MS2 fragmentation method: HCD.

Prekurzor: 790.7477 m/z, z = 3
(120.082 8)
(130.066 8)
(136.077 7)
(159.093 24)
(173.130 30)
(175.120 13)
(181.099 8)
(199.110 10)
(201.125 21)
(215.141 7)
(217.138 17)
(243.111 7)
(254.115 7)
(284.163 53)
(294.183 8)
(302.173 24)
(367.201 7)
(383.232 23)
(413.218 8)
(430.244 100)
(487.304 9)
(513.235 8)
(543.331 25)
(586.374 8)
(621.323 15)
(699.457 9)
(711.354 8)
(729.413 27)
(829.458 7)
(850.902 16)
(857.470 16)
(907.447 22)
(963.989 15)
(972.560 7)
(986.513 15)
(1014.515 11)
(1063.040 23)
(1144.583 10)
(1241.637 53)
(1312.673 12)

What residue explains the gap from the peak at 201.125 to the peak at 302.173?
Between the peaks lies a gap of 101.048, matching threonine (T), for which the residue mass is 101.048.

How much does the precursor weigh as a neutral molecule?
2369.221 Da; that is (m/z − 1.00728) times 3.

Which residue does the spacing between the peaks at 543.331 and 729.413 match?
The separation is 186.082, consistent with tryptophan (W) at residue mass 186.079.

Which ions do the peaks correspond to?
  430.244 y4
  284.163 b3-H2O
  1241.637 y11
  173.130 a2
  729.413 y6
  543.331 y5
  159.093 imm(W)
  302.173 b3
  383.232 b4-H2O
  201.125 b2
  857.470 y7
  621.323 y11++
  986.513 y8
  175.120 y1
  1312.673 y12
  1144.583 y10
  513.235 int. PSAEQ
  413.218 y4-NH3
  215.141 int. LT

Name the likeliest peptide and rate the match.
SLTVPSSLSWAPSAEQWLPGTR 99%

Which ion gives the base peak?
m/z 430.244 represents y4, namely the last 4 residues (PGTR), charge 1+.

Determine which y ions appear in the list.
y1, y4, y5, y6, y7, y8, y10, y11 and y12.

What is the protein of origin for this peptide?
Tectonin beta-propeller repeat-containing protein 2 (TECPR2, O15040), residues 647 to 668.

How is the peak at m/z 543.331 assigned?
m/z 543.331 = y5; the last 5 residues (LPGTR), charge 1+.